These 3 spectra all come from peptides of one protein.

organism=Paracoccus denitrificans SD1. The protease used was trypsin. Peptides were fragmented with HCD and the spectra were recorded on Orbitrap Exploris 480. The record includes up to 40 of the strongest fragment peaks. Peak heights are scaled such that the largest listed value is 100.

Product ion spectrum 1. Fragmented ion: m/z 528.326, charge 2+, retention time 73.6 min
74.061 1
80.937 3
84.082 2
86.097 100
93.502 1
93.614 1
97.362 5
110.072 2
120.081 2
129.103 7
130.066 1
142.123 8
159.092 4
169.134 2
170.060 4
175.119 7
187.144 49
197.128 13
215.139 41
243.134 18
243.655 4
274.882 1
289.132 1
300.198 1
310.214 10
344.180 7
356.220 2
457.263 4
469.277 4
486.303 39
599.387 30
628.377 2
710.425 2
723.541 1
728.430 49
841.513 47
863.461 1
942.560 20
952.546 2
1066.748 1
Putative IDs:
1. ITIELPLTR | 99%
Assignments:
- 175.119: y(1)
- 486.303: y(4)
- 243.655: y(4)++
- 599.387: y(5)
- 300.198: y(5)++
- 728.430: y(6)
- 841.513: y(7)
- 942.560: y(8)
- 215.139: b(2)
- 457.263: b(4)
- 469.277: y(4)-NH3
- 710.425: y(6)-H2O
- 197.128: b(2)-H2O
- 310.214: b(3)-H2O
- 187.144: a(2)
- 243.134: internal-IE
- 344.180: internal-TIE
- 356.220: internal-IEL
- 74.061: Imm-T
- 86.097: Imm-L/I

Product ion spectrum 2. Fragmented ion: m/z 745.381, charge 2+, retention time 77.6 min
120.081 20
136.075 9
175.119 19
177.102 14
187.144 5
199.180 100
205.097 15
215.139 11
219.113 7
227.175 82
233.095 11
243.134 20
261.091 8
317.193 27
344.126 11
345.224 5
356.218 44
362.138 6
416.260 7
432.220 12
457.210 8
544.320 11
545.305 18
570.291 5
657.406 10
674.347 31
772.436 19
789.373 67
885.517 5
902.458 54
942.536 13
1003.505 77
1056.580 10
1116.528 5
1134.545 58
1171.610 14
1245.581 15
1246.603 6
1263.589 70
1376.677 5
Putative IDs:
1. LLEMTLDELDAAR | 99%
Assignments:
- 175.119: y(1)
- 317.193: y(3)
- 432.220: y(4)
- 545.305: y(5)
- 674.347: y(6)
- 789.373: y(7)
- 902.458: y(8)
- 1003.505: y(9)
- 1134.545: y(10)
- 1263.589: y(11)
- 1376.677: y(12)
- 227.175: b(2)
- 356.218: b(3)
- 1116.528: y(10)-H2O
- 1245.581: y(11)-H2O
- 570.291: b(5)-H2O
- 199.180: a(2)
- 187.144: internal-TL-CO
- 215.139: internal-TL
- 233.095: internal-MT
- 243.134: internal-LE
- 261.091: internal-EM
- 344.126: internal-EMT-H2O
- 362.138: internal-EMT
Further peaks fit a co-eluting peptide: GFLDNGLDIQAGIR (2+), giving b(2) 205.097, y(3) 345.224, y(4) 416.260, y(5) 544.320, y(6) 657.406, y(7) 772.436, y(8) 885.517, y(9) 942.536, y(10) 1056.580, y(11) 1171.610

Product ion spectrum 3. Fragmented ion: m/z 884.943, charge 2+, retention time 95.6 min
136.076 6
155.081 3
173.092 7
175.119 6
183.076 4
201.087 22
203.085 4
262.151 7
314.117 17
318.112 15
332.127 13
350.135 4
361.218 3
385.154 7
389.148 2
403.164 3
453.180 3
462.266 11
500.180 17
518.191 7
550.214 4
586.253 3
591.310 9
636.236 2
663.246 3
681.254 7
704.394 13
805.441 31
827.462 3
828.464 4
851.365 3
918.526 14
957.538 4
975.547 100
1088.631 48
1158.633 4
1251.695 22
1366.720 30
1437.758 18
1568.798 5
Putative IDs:
1. EAMADYLGLTLETVSR | 90%
2. EAMADYLGLTIETVSR | 5%
These differ only by I and L, which have the same mass.
Assignments for the first candidate:
- 175.119: y(1)
- 262.151: y(2)
- 361.218: y(3)
- 462.266: y(4)
- 591.310: y(5)
- 704.394: y(6)
- 805.441: y(7)
- 918.526: y(8)
- 975.547: y(9)
- 1088.631: y(10)
- 1251.695: y(11)
- 1366.720: y(12)
- 1437.758: y(13)
- 1568.798: y(14)
- 201.087: b(2)
- 332.127: b(3)
- 403.164: b(4)
- 518.191: b(5)
- 681.254: b(6)
- 851.365: b(8)
- 957.538: y(9)-H2O
- 183.076: b(2)-H2O
- 314.117: b(3)-H2O
- 385.154: b(4)-H2O
- 500.180: b(5)-H2O
- 663.246: b(6)-H2O
- 173.092: a(2)
- 203.085: internal-AM
- 318.112: internal-MAD
- 350.135: internal-ADY
- 389.148: internal-AMAD
- 136.076: Imm-Y

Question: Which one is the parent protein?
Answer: Putative transcriptional regulator, Crp/Fnr family (Pden_1850, A1B353).

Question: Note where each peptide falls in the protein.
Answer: LLEMTLDELDAAR (96-108), ITIELPLTR (146-154), EAMADYLGLTLETVSR (155-170).

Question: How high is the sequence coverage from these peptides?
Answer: Sequence coverage: 38/211 residues, 18%.